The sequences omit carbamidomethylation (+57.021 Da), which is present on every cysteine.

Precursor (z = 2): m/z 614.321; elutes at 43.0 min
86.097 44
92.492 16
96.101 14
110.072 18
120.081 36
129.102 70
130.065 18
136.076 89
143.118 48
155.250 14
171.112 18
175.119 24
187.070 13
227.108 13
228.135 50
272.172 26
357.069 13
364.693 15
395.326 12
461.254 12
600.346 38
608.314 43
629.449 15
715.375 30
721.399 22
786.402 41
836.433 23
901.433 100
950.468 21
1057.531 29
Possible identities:
1. GLGVDADSLQPR, 99%
Mods: none
Theoretical neutral mass: 1226.6255 Da
Taxon: Aspergillus brasiliensis
Order taken from the database: G1-L2, S8-Q10
Explained peaks: 86.097 L/I immonium, 143.118 a_2, 171.112 b_2, 175.119 y_1, 187.070 internal DA, 228.135 b_3, 272.172 y_2, 600.346 y_5, 715.375 y_6, 786.402 y_7, 901.433 y_8, 1057.531 y_10

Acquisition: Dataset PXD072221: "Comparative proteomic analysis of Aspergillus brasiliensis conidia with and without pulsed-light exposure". The biological source of the sample is Aspergillus brasiliensis CBS 101740. Conditions of this sample: strain: CBS 101740; material: conidia; treatment: pulsed light; dose: 1.24 J/cm2. The protease used was trypsin. The instrument used was Q Exactive HF.